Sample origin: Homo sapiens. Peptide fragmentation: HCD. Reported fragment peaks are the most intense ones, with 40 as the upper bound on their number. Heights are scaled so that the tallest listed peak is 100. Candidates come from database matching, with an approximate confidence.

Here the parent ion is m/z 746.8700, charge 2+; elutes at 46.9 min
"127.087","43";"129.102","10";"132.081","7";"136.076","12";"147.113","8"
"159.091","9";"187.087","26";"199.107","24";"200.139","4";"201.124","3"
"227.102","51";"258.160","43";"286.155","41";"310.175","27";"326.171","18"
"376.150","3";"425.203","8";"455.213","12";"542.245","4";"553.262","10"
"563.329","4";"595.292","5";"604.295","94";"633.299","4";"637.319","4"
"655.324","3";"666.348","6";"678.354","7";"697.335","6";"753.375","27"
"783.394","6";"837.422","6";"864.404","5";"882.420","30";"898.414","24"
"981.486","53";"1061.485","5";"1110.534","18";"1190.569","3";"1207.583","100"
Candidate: VWPEVESLQDYK (high)
Chemical formula: C69H101N15O22 | Calculated mass: 1491.7246 Da | Organism: Homo sapiens
Ions assigned: [(129.102, "y1-H2O"), (136.076, "Y immonium"), (147.113, "y1"), (159.091, "W immonium"), (199.107, "int(PE-CO)"), (201.124, "int(SL)"), (227.102, "int(PE)"), (258.160, "a2"), (286.155, "b2"), (310.175, "y2"), (326.171, "int(PEV)"), (425.203, "y3"), (455.213, "int(PEVE)"), (542.245, "int(PEVES)"), (553.262, "y4"), (595.292, "y10-H2O++"), (604.295, "y10++"), (666.348, "y5"), (697.335, "y11++"), (753.375, "y6"), (864.404, "y7-H2O"), (882.420, "y7"), (981.486, "y8"), (1110.534, "y9"), (1207.583, "y10")]